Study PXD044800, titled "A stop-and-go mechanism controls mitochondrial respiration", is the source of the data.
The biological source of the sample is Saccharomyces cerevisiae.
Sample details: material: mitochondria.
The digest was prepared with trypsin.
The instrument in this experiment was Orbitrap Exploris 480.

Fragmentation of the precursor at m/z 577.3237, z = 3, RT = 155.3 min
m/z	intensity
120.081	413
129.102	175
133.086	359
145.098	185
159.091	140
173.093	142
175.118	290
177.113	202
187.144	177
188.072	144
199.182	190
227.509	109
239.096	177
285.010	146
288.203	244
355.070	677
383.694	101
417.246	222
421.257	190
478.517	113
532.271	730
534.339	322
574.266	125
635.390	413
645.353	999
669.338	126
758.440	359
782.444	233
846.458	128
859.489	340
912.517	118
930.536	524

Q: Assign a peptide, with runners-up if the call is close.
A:
1. ATNTWLIATLIDELR	99%

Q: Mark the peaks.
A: 145.098 is a2, 159.091 is immonium W, 173.093 is b2, 175.118 is y1, 288.203 is y2, 417.246 is y3, 532.271 is y4, 574.266 is b5, 645.353 is y5, 669.338 is b6-18, 758.440 is y6, 859.489 is y7, 912.517 is y8-18, 930.536 is y8

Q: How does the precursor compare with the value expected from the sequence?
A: Theoretical m/z 577.3210; mass error +4.8 ppm.

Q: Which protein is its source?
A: Acyl-coenzyme A oxidase (POX1, P13711), residues 446 to 460.

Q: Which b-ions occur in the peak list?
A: b2 and b5.